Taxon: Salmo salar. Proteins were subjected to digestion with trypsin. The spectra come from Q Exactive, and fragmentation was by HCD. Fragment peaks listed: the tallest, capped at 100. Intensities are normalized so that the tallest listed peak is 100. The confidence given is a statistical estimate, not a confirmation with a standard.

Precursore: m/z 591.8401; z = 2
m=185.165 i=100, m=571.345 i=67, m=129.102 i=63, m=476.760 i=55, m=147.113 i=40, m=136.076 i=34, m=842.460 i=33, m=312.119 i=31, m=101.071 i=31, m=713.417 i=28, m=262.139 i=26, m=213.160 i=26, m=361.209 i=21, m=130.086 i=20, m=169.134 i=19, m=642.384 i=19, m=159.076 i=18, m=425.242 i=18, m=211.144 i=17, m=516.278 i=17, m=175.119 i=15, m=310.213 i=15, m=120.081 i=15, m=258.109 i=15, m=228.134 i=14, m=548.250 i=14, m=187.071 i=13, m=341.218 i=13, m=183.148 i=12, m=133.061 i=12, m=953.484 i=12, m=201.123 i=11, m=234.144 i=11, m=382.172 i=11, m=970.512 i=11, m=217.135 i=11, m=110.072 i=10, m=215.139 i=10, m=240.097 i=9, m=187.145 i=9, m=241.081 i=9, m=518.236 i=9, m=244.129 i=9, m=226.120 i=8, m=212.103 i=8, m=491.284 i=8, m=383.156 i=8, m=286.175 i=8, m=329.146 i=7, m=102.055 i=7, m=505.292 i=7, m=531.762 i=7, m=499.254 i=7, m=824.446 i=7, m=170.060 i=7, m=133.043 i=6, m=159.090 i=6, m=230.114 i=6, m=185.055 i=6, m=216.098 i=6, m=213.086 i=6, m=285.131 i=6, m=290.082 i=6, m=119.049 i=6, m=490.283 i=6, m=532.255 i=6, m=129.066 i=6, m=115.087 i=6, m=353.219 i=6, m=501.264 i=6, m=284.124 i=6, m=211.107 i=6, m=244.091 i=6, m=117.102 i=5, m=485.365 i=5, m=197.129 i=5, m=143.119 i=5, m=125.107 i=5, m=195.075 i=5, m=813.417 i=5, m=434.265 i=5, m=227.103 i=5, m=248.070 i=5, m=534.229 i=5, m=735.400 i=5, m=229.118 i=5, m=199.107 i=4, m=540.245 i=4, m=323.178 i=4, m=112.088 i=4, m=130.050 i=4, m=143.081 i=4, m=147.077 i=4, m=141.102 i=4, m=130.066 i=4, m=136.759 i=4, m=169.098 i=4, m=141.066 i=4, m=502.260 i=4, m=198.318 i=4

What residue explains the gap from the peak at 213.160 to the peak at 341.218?
The residue matching the gap of 128.058 is glutamine (Q), residue mass 128.059.

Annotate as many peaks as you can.
185.17 a2 | 571.35 y5 | 129.10 y1-H2O | 476.76 y9-H2O 2+ | 147.11 y1 | 842.46 y8 | 101.07 imm Q | 713.42 y7 | 262.14 y2 | 213.16 b2 | 361.21 y3 | 130.09 y1-NH3 | 642.38 y6 | 310.21 int PLV | 341.22 b3 | 953.48 y9-NH3 | 970.51 y9 | 244.13 y2-H2O | 286.18 y5 2+ | 329.15 int QEA | 102.06 imm E | 824.45 y8-H2O | 353.22 int AAPL

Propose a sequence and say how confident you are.
  LVQEAAPLVDK - 99%